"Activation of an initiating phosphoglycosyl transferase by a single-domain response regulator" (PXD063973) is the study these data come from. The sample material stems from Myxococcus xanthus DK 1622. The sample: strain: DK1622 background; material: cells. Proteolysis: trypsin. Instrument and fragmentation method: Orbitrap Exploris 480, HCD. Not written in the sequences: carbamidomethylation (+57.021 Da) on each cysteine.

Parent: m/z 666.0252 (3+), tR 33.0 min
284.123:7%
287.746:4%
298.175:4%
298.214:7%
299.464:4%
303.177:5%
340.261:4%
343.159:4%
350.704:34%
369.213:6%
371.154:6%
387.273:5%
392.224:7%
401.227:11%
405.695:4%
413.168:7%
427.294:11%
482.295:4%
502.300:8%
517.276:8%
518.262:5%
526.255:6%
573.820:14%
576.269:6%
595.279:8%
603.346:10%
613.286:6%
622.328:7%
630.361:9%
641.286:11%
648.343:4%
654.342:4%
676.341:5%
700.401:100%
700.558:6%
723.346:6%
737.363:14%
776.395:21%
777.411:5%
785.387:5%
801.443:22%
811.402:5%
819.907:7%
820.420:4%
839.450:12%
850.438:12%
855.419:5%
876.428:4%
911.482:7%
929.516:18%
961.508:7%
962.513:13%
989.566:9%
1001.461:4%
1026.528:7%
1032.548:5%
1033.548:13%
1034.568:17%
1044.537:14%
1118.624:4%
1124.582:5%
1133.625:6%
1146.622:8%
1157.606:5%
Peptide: LLLSPDAELDGATPTDVLR
Reliability: firm
Runners-up: none close
Modifications: none | Explained intensity: 56% | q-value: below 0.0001 | From protein: Transcriptional regulator (MXAN_2475, Q1D9H8) | Taxon: Myxococcus xanthus | Precursor neutral mass: 1995.054 Da
Assignments:
284.123:7% int PDA
287.746:4% n/a
298.175:4% int LSP
298.214:7% n/a
299.464:4% n/a
303.177:5% n/a
340.261:4% b3
343.159:4% n/a
350.704:34% y6^2
369.213:6% n/a
371.154:6% int SPDA
387.273:5% y3
392.224:7% y7-H2O^2
401.227:11% y7^2
405.695:4% n/a
413.168:7% int PDAE
427.294:11% b4
482.295:4% n/a
502.300:8% y4
517.276:8% n/a
518.262:5% n/a
526.255:6% int PDAEL
573.820:14% n/a
576.269:6% n/a
595.279:8% n/a
603.346:10% y5
613.286:6% n/a
622.328:7% n/a
630.361:9% n/a
641.286:11% n/a
648.343:4% n/a
654.342:4% n/a
676.341:5% n/a
700.401:100% y6
700.558:6% n/a
723.346:6% n/a
737.363:14% n/a
776.395:21% y15-H2O^2
777.411:5% n/a
785.387:5% y15^2
801.443:22% y7
811.402:5% n/a
819.907:7% y16-H2O^2
820.420:4% n/a
839.450:12% b8
850.438:12% n/a
855.419:5% n/a
876.428:4% n/a
911.482:7% y9-H2O
929.516:18% y9
961.508:7% n/a
962.513:13% n/a
989.566:9% n/a
1001.461:4% n/a
1026.528:7% y10-H2O
1032.548:5% n/a
1033.548:13% n/a
1034.568:17% n/a
1044.537:14% y10
1118.624:4% n/a
1124.582:5% b11
1133.625:6% n/a
1146.622:8% n/a
1157.606:5% y11